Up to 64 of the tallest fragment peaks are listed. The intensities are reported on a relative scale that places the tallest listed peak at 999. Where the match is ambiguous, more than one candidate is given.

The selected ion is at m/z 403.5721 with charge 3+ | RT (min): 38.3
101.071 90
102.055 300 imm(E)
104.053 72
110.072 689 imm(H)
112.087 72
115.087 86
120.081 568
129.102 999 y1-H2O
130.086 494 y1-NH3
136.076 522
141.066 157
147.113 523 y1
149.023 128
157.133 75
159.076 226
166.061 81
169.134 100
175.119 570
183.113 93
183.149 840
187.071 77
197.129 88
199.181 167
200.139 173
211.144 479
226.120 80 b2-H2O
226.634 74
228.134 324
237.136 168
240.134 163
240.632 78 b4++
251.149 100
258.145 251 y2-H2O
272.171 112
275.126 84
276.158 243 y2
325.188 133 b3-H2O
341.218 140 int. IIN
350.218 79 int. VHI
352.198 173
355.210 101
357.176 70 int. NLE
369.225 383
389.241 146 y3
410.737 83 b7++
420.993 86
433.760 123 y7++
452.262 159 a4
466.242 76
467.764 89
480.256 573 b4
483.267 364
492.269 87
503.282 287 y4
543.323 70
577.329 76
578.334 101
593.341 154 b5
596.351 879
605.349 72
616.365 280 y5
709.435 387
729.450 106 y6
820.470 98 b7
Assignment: N(+0.98)KVHIINLEK
Certainty: 0.98
Precursor error: +1.7 ppm; Share of listed intensity explained: 41%; Bonds covered: 7 of 9

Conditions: The proteins underwent trypsin digestion. MS instrument: Q Exactive HF | fragmentation: HCD.